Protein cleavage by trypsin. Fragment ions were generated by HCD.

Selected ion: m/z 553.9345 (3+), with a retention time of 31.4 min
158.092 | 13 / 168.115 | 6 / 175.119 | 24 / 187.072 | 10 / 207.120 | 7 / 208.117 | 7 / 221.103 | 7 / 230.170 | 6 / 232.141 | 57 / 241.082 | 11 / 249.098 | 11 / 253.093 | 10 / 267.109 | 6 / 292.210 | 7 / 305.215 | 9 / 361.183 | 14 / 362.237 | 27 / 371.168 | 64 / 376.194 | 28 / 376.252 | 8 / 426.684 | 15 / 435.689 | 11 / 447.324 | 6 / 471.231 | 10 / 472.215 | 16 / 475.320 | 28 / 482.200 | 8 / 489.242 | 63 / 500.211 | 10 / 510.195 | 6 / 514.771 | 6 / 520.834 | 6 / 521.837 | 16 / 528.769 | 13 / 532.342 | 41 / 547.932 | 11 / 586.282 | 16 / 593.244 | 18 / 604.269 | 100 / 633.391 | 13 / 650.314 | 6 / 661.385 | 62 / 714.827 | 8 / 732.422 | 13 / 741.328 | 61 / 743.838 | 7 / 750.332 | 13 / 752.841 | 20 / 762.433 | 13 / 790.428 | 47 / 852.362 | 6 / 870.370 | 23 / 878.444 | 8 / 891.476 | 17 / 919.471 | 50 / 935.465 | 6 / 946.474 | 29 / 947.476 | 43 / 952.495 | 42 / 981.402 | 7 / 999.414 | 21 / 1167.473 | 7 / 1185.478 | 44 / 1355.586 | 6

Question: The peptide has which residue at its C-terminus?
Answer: That is arginine (R).

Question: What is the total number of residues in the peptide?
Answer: Length: 12 residues.

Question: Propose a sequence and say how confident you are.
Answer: [TMTpro]-GIGEEEHDQEGR
Confidence: 99%

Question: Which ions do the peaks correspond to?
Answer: y1 175.12, y2 232.14, y3 361.18, y4 489.24, y5 604.27, y6 741.33, y6(2+) 371.17, y7 870.37, y7(2+) 435.69, y8 999.41, y8(2+) 500.21, y10 1185.48, y10(2+) 593.24, b1 362.24, b2 475.32, b3 532.34, b4 661.39, b5 790.43, b6 919.47, b7(2+) 528.77, b8(2+) 586.28, b9(2+) 650.31, b10(2+) 714.83, y1-17 158.09, y4-18 471.23, y4-17 472.22, y7-18 852.36, y7-18(2+) 426.68, y8-18 981.40, y10-18 1167.47, a2 447.32, a4 633.39, a5 762.43, a6 891.48, prec-18(3+) 547.93, int. GE 187.07, int. EH-18 249.10, int. HD 253.09, int. EH 267.11, int. EHDQ 510.20, tag ion 305.22

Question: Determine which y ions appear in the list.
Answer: y1, y2, y3, y4, y5, y6, y7, y8 and y10.

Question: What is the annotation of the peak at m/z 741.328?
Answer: m/z 741.328 is identified as y6, representing the last 6 residues (HDQEGR), charge 1+.

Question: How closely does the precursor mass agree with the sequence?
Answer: The expected m/z is 553.9346, making the error -0.2 ppm.